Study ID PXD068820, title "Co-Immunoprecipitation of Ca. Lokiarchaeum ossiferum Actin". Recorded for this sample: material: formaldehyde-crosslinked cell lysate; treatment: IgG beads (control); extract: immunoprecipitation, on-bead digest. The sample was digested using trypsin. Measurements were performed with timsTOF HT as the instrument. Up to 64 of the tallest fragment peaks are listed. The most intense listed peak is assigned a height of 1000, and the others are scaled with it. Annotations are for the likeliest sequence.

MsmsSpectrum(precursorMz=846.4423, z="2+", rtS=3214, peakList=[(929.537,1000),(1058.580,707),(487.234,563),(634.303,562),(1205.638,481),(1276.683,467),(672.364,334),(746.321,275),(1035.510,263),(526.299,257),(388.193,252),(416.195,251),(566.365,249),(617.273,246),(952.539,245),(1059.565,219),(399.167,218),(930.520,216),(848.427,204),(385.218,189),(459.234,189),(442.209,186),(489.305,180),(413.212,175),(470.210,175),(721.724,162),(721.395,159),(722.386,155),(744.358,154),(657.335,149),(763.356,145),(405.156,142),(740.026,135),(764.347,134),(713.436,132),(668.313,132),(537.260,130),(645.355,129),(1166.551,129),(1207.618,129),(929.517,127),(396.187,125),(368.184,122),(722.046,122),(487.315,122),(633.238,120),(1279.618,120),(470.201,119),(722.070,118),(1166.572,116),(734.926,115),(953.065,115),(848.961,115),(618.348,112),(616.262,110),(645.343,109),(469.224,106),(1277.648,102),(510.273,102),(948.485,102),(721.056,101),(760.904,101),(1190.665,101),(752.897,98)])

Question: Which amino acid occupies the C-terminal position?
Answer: Lysine, written K.

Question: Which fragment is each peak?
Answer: 929.537 y8, 1058.580 y9, 487.234 b5, 634.303 b6, 1205.638 y10, 1276.683 y11, 746.321 b7-NH3, 416.195 b4, 617.273 b6-NH3, 399.167 b4-NH3, 489.305 y4, 470.210 b5-NH3, 763.356 b7, 618.348 y5, 469.224 b5-H2O, 760.904 y13²⁺

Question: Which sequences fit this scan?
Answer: GNMLAFEPTLEIQTK
Posterior probability: 99%
Looks chimeric with: GGANIIMSFEPSEAIR, charge 2, m/z 846.43; its peaks: 413.212 b5, 526.299 b6, 948.485 y8, 1035.510 y9, 1166.551 y10